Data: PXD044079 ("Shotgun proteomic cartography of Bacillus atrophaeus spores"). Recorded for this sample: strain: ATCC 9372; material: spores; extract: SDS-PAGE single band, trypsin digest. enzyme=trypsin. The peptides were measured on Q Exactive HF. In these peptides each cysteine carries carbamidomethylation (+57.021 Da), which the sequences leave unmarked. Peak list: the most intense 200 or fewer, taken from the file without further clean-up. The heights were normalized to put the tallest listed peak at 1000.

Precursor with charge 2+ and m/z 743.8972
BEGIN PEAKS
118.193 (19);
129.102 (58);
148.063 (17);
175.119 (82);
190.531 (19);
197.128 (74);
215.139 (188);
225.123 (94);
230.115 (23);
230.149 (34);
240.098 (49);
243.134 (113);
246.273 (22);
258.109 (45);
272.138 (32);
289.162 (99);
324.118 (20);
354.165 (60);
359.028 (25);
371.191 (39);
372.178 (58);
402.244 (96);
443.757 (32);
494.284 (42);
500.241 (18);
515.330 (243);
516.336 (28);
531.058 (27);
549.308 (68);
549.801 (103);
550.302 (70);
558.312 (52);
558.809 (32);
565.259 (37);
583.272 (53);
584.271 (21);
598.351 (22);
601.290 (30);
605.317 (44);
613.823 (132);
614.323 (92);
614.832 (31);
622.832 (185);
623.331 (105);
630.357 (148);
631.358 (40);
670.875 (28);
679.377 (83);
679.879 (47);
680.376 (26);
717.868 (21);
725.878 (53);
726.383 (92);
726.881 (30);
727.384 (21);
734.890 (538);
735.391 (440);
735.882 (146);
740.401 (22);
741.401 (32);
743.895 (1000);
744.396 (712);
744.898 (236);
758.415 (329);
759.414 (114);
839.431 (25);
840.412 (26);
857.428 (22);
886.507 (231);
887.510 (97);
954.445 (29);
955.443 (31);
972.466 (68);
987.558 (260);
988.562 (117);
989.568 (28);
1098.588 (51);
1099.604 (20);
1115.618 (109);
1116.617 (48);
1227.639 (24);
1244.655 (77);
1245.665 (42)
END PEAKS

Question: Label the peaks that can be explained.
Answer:
m/z 175.119: y1+
m/z 215.139: a2+
m/z 225.123: b2-H2O+
m/z 230.115: internal QT
m/z 230.149: internal TK
m/z 240.098: internal EQ-H2O
m/z 243.134: b2+
m/z 258.109: internal EQ
m/z 272.138: y2-NH3+
m/z 289.162: y2+
m/z 354.165: b3-H2O+
m/z 371.191: internal LEQ
m/z 372.178: b3+
m/z 402.244: y3+
m/z 443.757: y7++
m/z 494.284: y8++
m/z 500.241: b4+
m/z 515.330: y4+
m/z 516.336: y4+ iso1
m/z 549.308: y9-H2O++
m/z 549.801: y9-NH3++
m/z 550.302: y9-NH3++ iso1
m/z 558.312: y9++
m/z 558.809: y9++ iso1
m/z 583.272: b5-H2O+
m/z 584.271: b5-H2O+ iso1
m/z 601.290: b5+
m/z 613.823: y10-H2O++
m/z 614.323: y10-H2O++ iso1
m/z 622.832: y10++
m/z 623.331: y10++ iso1
m/z 630.357: y5+
m/z 631.358: y5+ iso1
m/z 679.377: y11++
m/z 679.879: y11++ iso1
m/z 680.376: y11++ iso2
m/z 734.890: precursor-H2O++
m/z 735.391: precursor-H2O++ iso1
m/z 740.401: y6-H2O+
m/z 743.895: precursor++
m/z 744.396: precursor++ iso1
m/z 744.898: precursor++ iso2
m/z 758.415: y6+
m/z 759.414: y6+ iso1
m/z 839.431: b7-H2O+
m/z 840.412: b7-NH3+
m/z 857.428: b7+
m/z 886.507: y7+
m/z 887.510: y7+ iso1
m/z 954.445: b8-H2O+
m/z 955.443: b8-NH3+
m/z 972.466: b8+
m/z 987.558: y8+
m/z 988.562: y8+ iso1
m/z 989.568: y8+ iso2
m/z 1098.588: y9-NH3+
m/z 1115.618: y9+
m/z 1116.617: y9+ iso1
m/z 1227.639: y10-NH3+
m/z 1244.655: y10+
m/z 1245.665: y10+ iso1

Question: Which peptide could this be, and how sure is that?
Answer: ELEQTKQDILNR (very high, 99%)

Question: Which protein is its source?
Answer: Zinc finger DksA/TraR C4-type domain-containing protein (BATR1942_13230, A0ABN3ZFH5), residues 13 to 24.

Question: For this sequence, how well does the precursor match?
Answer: That is an error of +0.8 ppm, since the calculated m/z is 743.8966.

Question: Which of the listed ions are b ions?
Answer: b2, b3, b4, b5, b7 and b8.